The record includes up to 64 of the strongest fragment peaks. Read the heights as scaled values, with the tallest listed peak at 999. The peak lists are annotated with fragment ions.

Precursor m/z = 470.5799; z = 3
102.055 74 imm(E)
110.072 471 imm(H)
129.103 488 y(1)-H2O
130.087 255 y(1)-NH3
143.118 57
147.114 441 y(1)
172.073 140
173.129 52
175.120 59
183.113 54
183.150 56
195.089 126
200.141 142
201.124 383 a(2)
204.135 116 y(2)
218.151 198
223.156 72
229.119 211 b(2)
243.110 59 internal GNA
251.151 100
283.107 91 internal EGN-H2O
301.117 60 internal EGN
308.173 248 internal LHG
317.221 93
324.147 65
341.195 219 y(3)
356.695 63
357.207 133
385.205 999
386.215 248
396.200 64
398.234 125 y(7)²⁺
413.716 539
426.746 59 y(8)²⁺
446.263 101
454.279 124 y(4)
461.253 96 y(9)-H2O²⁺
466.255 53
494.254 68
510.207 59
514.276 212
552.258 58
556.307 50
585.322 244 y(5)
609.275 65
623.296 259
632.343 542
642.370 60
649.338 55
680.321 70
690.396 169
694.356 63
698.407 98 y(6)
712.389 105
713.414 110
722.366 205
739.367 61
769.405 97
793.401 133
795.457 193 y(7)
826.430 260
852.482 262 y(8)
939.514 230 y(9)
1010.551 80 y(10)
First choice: VEGNASGPIMLHGK
Posterior probability: 0.99
Mods: none; Molecular formula: C60H100N18O19S; Error: +3.2 ppm; Explained intensity: 43%; Bond coverage: 11 of 13; Source protein: Homoserine dehydrogenase (C3Y92_13275, A0A4P6HM87)

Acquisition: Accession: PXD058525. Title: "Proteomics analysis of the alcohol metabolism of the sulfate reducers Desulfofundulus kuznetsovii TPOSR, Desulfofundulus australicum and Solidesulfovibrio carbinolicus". Digestion protease: trypsin. Instrument: Orbitrap Exploris 480 (fragmentation by HCD).